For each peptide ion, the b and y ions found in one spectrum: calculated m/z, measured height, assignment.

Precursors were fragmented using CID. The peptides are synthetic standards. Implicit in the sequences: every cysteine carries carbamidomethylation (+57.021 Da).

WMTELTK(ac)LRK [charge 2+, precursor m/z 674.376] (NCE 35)
pic 303.214 intensité 80 = y2
pic 318.127 intensité 130 = b2
pic 344.229 intensité 40 = y5^2
pic 400.771 intensité 120 = y6^2
pic 416.298 intensité 150 = y3
pic 419.175 intensité 100 = b3
pic 465.293 intensité 40 = y7^2
pic 515.816 intensité 759 = y8^2
pic 548.217 intensité 50 = b4
pic 581.337 intensité 290 = y9^2
pic 586.404 intensité 280 = y4
pic 601.324 intensité 120 = b9^2
pic 661.301 intensité 60 = b5
pic 687.451 intensité 589 = y5
pic 762.349 intensité 20 = b6
pic 800.535 intensité 470 = y6
pic 929.578 intensité 320 = y7
pic 932.455 intensité 30 = b7
pic 1030.625 intensité 999 = y8
pic 1045.539 intensité 10 = b8
pic 1161.666 intensité 70 = y9
pic 1201.640 intensité 130 = b9

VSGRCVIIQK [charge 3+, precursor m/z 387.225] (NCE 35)
pic 187.108 intensité 50 = b2
pic 330.168 intensité 40 = b6^2
pic 380.723 intensité 70 = y6^2
pic 487.284 intensité 549 = y8^2
pic 501.340 intensité 60 = y4
pic 507.282 intensité 10 = b9^2
pic 530.800 intensité 999 = y9^2
pic 659.329 intensité 10 = b6

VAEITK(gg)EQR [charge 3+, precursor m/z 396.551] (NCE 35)
pic 171.113 intensité 240 = b2
pic 175.119 intensité 50 = y1
pic 300.155 intensité 90 = b3
pic 303.178 intensité 110 = y2
pic 337.683 intensité 150 = y4^2
pic 378.716 intensité 80 = b6^2
pic 388.206 intensité 280 = y5^2
pic 413.239 intensité 40 = b4
pic 432.220 intensité 200 = y3
pic 443.237 intensité 70 = b7^2
pic 444.749 intensité 230 = y6^2
pic 507.267 intensité 10 = b8^2
pic 509.270 intensité 669 = y7^2
pic 514.287 intensité 30 = b5
pic 544.788 intensité 999 = y8^2
pic 674.358 intensité 30 = y4
pic 775.406 intensité 50 = y5

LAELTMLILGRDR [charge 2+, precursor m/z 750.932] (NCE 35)
pic 290.146 intensité 40 = y2
pic 314.171 intensité 90 = b3
pic 365.222 intensité 20 = y6^2
pic 421.764 intensité 30 = y7^2
pic 427.255 intensité 50 = b4
pic 487.284 intensité 80 = y8^2
pic 503.268 intensité 50 = y4
pic 528.303 intensité 130 = b5
pic 537.808 intensité 70 = y9^2
pic 594.350 intensité 689 = y10^2
pic 606.363 intensité 100 = b11^2
pic 616.353 intensité 470 = y5
pic 658.871 intensité 70 = y11^2
pic 659.343 intensité 140 = b6
pic 663.876 intensité 20 = b12^2
pic 694.390 intensité 450 = y12^2
pic 729.437 intensité 360 = y6
pic 772.427 intensité 90 = b7
pic 842.521 intensité 80 = y7
pic 885.511 intensité 90 = b8
pic 973.561 intensité 60 = y8
pic 998.595 intensité 30 = b9
pic 1074.609 intensité 70 = y9
pic 1211.718 intensité 80 = b11
pic 1326.745 intensité 999 = b12

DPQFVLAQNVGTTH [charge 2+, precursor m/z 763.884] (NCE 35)
pic 257.124 intensité 30 = y2
pic 341.146 intensité 60 = b3
pic 358.172 intensité 130 = y3
pic 415.194 intensité 270 = y4
pic 470.746 intensité 50 = y9^2
pic 488.214 intensité 300 = b4
pic 514.262 intensité 130 = y5
pic 520.280 intensité 10 = y10^2
pic 587.282 intensité 699 = b5
pic 593.814 intensité 20 = y11^2
pic 628.305 intensité 380 = y6
pic 657.844 intensité 90 = y12^2
pic 700.366 intensité 609 = b6
pic 706.370 intensité 190 = y13^2
pic 756.363 intensité 30 = y7
pic 771.404 intensité 210 = b7
pic 827.401 intensité 809 = y8
pic 899.462 intensité 230 = b8
pic 940.485 intensité 999 = y9
pic 1013.505 intensité 110 = b9
pic 1039.553 intensité 500 = y10
pic 1112.573 intensité 360 = b10
pic 1169.595 intensité 210 = b11
pic 1186.621 intensité 160 = y11
pic 1270.643 intensité 30 = b12
pic 1314.680 intensité 20 = y12
pic 1371.690 intensité 30 = b13

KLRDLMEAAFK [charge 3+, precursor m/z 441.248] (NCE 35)
pic 147.113 intensité 100 = y1
pic 183.113 intensité 20 = y3^2
pic 257.161 intensité 110 = b4^2
pic 283.153 intensité 10 = y5^2
pic 294.181 intensité 190 = y2
pic 313.703 intensité 40 = b5^2
pic 348.673 intensité 60 = y6^2
pic 365.218 intensité 170 = y3
pic 379.223 intensité 170 = b6^2
pic 398.287 intensité 20 = b3
pic 405.215 intensité 100 = y7^2
pic 436.255 intensité 80 = y4
pic 443.744 intensité 10 = b7^2
pic 462.728 intensité 10 = y8^2
pic 479.263 intensité 60 = b8^2
pic 513.314 intensité 80 = b4
pic 514.781 intensité 160 = b9^2
pic 540.779 intensité 140 = y9^2
pic 565.298 intensité 539 = y5
pic 588.316 intensité 210 = b10^2
pic 597.321 intensité 999 = y10^2
pic 626.398 intensité 30 = b5
pic 696.339 intensité 110 = y6
pic 757.439 intensité 20 = b6
pic 809.423 intensité 160 = y7

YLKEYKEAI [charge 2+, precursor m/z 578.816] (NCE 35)
pic 203.139 intensité 60 = y2
pic 277.155 intensité 170 = b2
pic 332.182 intensité 20 = y3
pic 405.250 intensité 70 = b3
pic 413.229 intensité 40 = b6^2
pic 440.742 intensité 999 = y7^2
pic 460.277 intensité 130 = y4
pic 477.750 intensité 130 = b7^2
pic 497.284 intensité 150 = y8^2
pic 513.269 intensité 460 = b8^2
pic 534.292 intensité 270 = b4
pic 623.340 intensité 320 = y5
pic 697.356 intensité 180 = b5
pic 752.383 intensité 470 = y6
pic 825.451 intensité 130 = b6
pic 880.477 intensité 679 = y7
pic 954.493 intensité 120 = b7
pic 993.562 intensité 30 = y8
pic 1025.530 intensité 70 = b8